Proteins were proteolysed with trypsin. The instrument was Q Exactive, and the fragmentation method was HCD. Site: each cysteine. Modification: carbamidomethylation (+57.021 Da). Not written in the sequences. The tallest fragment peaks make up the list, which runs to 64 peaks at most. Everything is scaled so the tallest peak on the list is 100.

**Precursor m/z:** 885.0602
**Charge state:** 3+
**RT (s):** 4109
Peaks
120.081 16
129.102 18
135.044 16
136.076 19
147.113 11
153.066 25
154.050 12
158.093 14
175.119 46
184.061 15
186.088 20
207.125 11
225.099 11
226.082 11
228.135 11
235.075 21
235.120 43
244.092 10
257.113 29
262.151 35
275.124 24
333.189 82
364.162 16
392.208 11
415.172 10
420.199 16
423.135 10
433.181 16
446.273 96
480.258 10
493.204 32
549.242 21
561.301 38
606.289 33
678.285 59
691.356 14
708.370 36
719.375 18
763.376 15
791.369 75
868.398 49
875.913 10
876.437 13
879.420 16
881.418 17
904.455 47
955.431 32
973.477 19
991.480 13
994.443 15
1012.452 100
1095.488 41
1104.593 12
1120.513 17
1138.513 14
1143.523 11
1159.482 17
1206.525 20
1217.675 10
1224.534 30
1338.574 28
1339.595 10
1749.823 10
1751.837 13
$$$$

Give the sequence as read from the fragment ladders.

From precursor m/z 885.0602 and charge 3+, the neutral mass comes to 2652.159 Da.

y ions read from the C-terminal end; the starting point is water plus a proton (19.018):
y1 175.119: +156.101 = R
y2 262.151: +87.032 = S
y3 333.189: +71.038 = A
y4 446.273: +113.084 = L/I
y5 561.301: +115.028 = D
y6 708.370: +147.069 = F
y7 868.398: +160.028 = C(+57.02)
y8 955.431: +87.033 = S
y9 1012.452: +57.021 = G
y10 1159.482: +147.030 = M(+15.99)
Remaining mass between the last y ion and MH+: 1493.68 = a stretch of undetermined residues

b series, read from the N-terminus, starting from a proton (1.007):
b2 186.088: +185.081 = a mass that would fit A + N, or G + Q
b4 420.199: +234.111 = a mass that would fit A + Y, or F + S, or H + P
b5 549.242: +129.043 = E
b6 678.285: +129.043 = E
b7 791.369: +113.084 = L/I
b8 904.455: +113.086 = L/I
b9 991.480: +87.025 = S
b10 1138.513: +147.033 = M(+15.99)

Between the cleavages of b 1138.513 and y 1159.482, by the precursor mass: 356.18 = a stretch of undetermined residues

Reading, N- to C-terminus: [185.081][234.111]EELLSM[Oxidation][356.18]M[Oxidation]GSCFDLASR (unresolved stretches are given as masses). Mass does not tell L from I, so L stands for either.

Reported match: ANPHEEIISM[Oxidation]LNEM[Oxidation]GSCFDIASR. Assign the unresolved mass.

Gap 185.081 -> AN (185.080)
Gap 234.111 -> PH (234.112)
Gap 356.18 -> LNE (356.170)
Calculated mass 2652.162 Da; observed 2652.159 Da.

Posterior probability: 0.99
Fragment assignments:
mz,ion
120.081,immonium F
158.093,a2
175.119,y1
186.088,b2
207.125,internal PH-CO
226.082,internal NE-H2O
228.135,internal LN
235.075,internal SM[Oxidation]
235.120,internal PH
244.092,internal NE
262.151,y2
275.124,b5++
333.189,y3
364.162,internal PHE
392.208,a4
420.199,b4
423.135,internal CFD
446.273,y4
493.204,internal PHEE
549.242,b5
561.301,y5
606.289,internal PHEEI
678.285,b6
708.370,y6
719.375,internal PHEEII
763.376,a7
791.369,b7
868.398,y7
904.455,b8
955.431,y8
973.477,b9-H2O
991.480,b9
994.443,y9-H2O
1012.452,y9
1095.488,y10-CH4SO
1120.513,b10-H2O
1138.513,b10
1159.482,y10
1224.534,y11-CH4SO
1338.574,y12-CH4SO